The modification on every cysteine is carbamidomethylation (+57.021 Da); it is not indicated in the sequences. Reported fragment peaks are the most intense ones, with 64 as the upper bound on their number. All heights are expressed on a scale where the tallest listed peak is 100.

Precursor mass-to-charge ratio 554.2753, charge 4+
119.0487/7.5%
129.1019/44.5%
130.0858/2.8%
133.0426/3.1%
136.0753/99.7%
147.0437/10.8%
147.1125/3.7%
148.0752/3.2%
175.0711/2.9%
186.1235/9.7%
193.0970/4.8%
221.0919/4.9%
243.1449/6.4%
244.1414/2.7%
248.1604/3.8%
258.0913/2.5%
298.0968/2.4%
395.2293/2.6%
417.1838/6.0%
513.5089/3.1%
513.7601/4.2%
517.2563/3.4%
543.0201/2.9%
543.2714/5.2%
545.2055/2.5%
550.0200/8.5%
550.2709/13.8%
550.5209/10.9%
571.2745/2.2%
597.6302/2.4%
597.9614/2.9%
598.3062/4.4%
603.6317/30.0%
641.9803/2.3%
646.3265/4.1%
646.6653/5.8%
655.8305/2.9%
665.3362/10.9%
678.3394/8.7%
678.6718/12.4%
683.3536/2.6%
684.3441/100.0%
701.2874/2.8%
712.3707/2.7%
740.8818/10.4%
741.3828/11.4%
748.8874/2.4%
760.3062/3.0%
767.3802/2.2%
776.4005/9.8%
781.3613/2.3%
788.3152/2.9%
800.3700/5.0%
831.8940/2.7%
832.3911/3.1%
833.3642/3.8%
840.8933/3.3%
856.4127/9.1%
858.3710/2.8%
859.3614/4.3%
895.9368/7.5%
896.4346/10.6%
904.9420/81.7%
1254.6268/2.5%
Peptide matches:
1. YGGKPCAGLDRENLKCFTK (prob. 99%)
Elemental formula: C95H152N28O29S2 | Theoretical neutral mass: 2213.0721 Da | Precursor error: -0.0 ppm | Order not fixed by the main ion series: D10-L14, K15-C16
Matched peaks: 684.3441 = y18(3+); 136.0753 = imm. Y; 904.9420 = y15(2+); 129.1019 = y1-H2O; 603.6317 = y15(3+); 550.2709 = p-NH3(4+) isotope; 741.3828 = y12(2+) isotope; 550.5209 = p-NH3(4+) 2nd isotope; 665.3362 = y17(3+); 896.4346 = y15-NH3(2+); 740.8818 = y12(2+); 776.4005 = y13(2+); 186.1235 = internal-GK; 856.4127 = y14(2+); 550.0200 = p-NH3(4+); 895.9368 = y15-H2O(2+); 243.1449 = internal-GGK; 646.6653 = y16(3+) isotope; 221.0919 = b2; 193.0970 = a2; 513.7601 = y18(4+) isotope; 646.3265 = y16(3+); 248.1604 = y2; 147.1125 = y1; 513.5089 = y18(4+); 133.0426 = imm. C(cam); 655.8305 = y10(2+); 130.0858 = y1-NH3; 712.3707 = y11(2+); 683.3536 = y5; 395.2293 = y3; 258.0913 = internal-PC; 571.2745 = y14(3+)

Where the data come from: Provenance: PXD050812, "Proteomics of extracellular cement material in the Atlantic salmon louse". Organism: Lepeophtheirus salmonis. Conditions of this sample: material: cement (egg string material); time: adult female; extract: SDS-PAGE gel band at 100 kDa. Proteolysis: trypsin. These are HCD spectra acquired on Orbitrap Eclipse.